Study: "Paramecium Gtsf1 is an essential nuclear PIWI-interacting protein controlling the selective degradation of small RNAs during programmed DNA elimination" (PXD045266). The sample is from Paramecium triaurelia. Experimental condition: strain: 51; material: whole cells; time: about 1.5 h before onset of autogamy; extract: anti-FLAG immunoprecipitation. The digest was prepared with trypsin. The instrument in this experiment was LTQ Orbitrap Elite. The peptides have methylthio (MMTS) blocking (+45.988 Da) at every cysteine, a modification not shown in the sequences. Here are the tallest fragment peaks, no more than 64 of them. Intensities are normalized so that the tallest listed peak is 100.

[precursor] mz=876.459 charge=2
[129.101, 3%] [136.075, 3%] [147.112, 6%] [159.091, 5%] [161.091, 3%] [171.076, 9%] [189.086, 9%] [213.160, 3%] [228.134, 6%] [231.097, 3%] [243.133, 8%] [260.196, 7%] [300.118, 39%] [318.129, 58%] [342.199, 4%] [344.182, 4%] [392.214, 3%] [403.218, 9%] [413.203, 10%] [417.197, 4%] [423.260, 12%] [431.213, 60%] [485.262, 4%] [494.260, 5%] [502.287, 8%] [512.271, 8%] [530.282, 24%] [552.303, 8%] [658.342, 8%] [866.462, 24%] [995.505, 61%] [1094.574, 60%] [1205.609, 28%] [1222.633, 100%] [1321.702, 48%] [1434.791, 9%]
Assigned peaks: 1222.633 -> y10, 995.505 -> y8, 431.213 -> b4, 1094.574 -> y9, 318.129 -> b3, 1321.702 -> y11, 300.118 -> b3-H2O, 1205.609 -> y10-NH3, 866.462 -> y7, 530.282 -> b5, 423.260 -> y3, 413.203 -> b4-H2O, 189.086 -> b2, 1434.791 -> y12, 403.218 -> a4, 171.076 -> b2-H2O, 552.303 -> y4, 512.271 -> b5-H2O, 502.287 -> a5, 243.133 -> internal-EL, 658.342 -> b6, 260.196 -> y2, 228.134 -> internal-VQ, 147.112 -> y1, 344.182 -> internal-TEL, 161.091 -> a2, 136.075 -> Imm-Y, 231.097 -> internal-TE, 129.101 -> y1-H2O, 213.160 -> internal-LV
Peptide: STELVQVESNLEYLK (99%)
PTMs: none
Monoisotopic mass: 1750.8989 Da
Cleavages seen: 11 of 14
Neutral mass: 1750.903 Da
Residues whose order the peaks leave open: S1-T2, S9-L11